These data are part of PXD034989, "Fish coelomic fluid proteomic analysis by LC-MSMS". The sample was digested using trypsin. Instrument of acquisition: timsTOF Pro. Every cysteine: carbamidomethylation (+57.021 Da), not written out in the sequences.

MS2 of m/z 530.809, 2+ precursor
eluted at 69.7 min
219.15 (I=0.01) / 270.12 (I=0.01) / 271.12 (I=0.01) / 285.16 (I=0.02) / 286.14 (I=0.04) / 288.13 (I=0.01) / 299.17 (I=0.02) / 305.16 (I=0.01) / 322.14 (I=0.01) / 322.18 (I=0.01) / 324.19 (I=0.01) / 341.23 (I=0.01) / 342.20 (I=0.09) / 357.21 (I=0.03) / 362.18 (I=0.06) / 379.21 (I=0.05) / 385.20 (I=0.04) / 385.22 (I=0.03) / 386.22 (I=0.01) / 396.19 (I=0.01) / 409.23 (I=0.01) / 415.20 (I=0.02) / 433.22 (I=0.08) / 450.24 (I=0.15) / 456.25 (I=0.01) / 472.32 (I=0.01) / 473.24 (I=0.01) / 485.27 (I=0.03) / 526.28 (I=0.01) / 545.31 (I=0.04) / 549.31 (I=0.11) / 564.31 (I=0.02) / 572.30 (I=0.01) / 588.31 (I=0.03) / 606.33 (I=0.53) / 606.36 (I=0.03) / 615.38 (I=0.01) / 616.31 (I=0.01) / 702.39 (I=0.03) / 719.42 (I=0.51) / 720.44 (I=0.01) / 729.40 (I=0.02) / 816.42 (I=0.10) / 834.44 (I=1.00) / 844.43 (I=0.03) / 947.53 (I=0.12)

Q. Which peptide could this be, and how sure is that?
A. LIDLGVAGFR (0.90); else LIDIGVAGFR (0.10)

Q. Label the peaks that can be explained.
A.
322.18	y2
379.21	y3
450.24	y4
549.31	y5
606.33	y6
719.42	y7
834.44	y8
947.53	y9
342.20	b3
305.16	y2-17
362.18	y3-17
433.22	y4-17
702.39	y7-17
816.42	y8-18
324.19	b3-18
285.16	int(GVAG)
286.14	int(DLG)
385.20	int(DLGV)

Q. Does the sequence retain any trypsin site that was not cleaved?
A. There are none.